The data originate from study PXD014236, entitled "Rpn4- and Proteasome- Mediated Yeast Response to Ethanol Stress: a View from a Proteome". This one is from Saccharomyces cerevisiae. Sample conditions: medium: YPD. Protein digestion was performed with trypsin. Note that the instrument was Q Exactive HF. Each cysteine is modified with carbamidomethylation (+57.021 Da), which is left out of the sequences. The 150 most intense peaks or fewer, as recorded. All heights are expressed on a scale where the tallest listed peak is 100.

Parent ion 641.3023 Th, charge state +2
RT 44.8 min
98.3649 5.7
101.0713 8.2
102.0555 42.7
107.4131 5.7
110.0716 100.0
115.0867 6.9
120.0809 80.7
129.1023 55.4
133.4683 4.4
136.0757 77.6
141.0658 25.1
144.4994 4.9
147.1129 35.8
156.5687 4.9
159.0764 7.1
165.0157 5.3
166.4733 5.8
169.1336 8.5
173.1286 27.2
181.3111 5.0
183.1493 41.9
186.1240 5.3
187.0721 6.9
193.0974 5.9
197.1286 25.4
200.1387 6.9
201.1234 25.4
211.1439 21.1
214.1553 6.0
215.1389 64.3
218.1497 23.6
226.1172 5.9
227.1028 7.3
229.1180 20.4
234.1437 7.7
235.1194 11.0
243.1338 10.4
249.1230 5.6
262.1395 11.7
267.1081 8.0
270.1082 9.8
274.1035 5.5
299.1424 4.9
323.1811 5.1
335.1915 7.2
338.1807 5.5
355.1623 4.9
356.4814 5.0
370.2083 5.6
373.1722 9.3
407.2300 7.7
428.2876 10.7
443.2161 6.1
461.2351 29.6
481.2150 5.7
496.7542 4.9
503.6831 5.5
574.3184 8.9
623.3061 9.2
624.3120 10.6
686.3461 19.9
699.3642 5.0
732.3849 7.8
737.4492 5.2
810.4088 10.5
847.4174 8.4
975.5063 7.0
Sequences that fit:
#1 ASEFDSAIAQDK: confident
PTMs: none
Chemical formula: C54H84N14O22
Mass error: +1.2 ppm
Share of listed intensity explained: 33%
Cleavages seen: 8 of 11
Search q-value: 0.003
Protein: Thioredoxin-1 (TRX1, P22217)
Taxon: Saccharomyces cerevisiae
Observed mass: 1280.590 Da
Cleavage: one end was not made by the enzyme
Order not fixed by the main ion series: A1-S2, E3-F4, A9-Q10
Explained peaks: 120.0809 immonium F, 129.1023 y1-H2O, 102.0555 immonium E, 147.1129 y1, 461.2351 y4, 141.0658 b2-H2O, 262.1395 y2, 270.1082 b3-H2O, 373.1722 y3-NH3, 574.3184 y5, 847.4174 y8, 101.0713 immonium Q, 732.3849 y7, 159.0764 b2, 274.1035 internal DSA, 323.1811 y6^2